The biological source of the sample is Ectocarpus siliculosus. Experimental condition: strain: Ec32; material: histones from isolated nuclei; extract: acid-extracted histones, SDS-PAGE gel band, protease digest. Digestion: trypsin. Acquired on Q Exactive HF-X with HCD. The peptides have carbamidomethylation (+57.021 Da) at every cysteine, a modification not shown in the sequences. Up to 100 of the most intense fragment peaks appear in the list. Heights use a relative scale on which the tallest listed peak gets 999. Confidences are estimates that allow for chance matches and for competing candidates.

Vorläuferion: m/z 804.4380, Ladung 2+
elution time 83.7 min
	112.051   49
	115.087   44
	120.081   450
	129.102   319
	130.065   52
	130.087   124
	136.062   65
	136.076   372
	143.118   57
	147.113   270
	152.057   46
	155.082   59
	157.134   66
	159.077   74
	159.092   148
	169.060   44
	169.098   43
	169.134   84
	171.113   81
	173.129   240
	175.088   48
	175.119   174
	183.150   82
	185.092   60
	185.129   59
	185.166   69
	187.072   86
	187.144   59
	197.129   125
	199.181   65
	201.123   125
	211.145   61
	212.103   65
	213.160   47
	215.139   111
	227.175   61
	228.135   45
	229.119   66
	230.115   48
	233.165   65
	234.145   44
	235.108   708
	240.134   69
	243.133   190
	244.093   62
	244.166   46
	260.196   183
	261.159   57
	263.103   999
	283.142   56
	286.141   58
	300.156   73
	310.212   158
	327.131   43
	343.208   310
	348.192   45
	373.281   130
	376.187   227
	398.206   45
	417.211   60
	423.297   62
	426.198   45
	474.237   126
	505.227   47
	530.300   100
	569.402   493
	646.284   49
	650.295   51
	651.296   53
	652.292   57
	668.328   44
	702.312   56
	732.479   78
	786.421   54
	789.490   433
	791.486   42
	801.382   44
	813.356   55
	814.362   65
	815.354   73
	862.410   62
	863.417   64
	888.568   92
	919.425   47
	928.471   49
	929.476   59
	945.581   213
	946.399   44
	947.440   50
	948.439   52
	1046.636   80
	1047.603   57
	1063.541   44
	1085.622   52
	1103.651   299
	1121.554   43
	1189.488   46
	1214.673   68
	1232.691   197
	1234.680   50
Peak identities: y1 +K = 147.113, y2 +I = 260.196, y3 +I = 373.281, y5 +PV = 569.402, y6 +Y = 732.479, y7 +G = 789.490, y8 +V = 888.568, y9 +G = 945.581, y10 +T = 1046.636, y11 +G = 1103.651, y12 +E = 1232.691, b2 +DF = 263.103, b3 +I = 376.187, b4 +E = 505.227, y1-H2O = 129.102, y1-NH3 = 130.087, y11-H2O = 1085.622, y12-H2O = 1214.673, b7-H2O = 702.312, b8-H2O = 801.382, a2 = 235.108, a3 = 348.192, GT internal = 159.077, EG-H2O internal = 169.060, PV-CO internal = 169.134, VI-CO internal = 185.166, EG internal = 187.072, PV internal = 197.129, II-CO internal = 199.181, VI internal = 213.160, IE-CO internal = 215.139, II internal = 227.175, FI-CO internal = 233.165, IE internal = 243.133, FI internal = 261.159, IEG internal = 300.156, PVI internal = 310.212, VGYP internal = 417.211, PVII internal = 423.297, imm(F) = 120.081, imm(Y) = 136.076
Best candidate: DFIEGTGVGYPVIIK
Estimated probability: 0.99
Alternative assignments: none in contention
Mods: none; Chemical formula: C76H118N16O22; Calculated mass: 1606.8607 Da; Error: +0.5 ppm; Matched intensity: 65%; Bond coverage: 12 of 14; Protein match: Pyruvate carboxylase (PYC, D8LCR8); Organism: Ectocarpus siliculosus; Precursor neutral mass: 1606.861 Da; Order taken from the database: D1-F2, P11-V12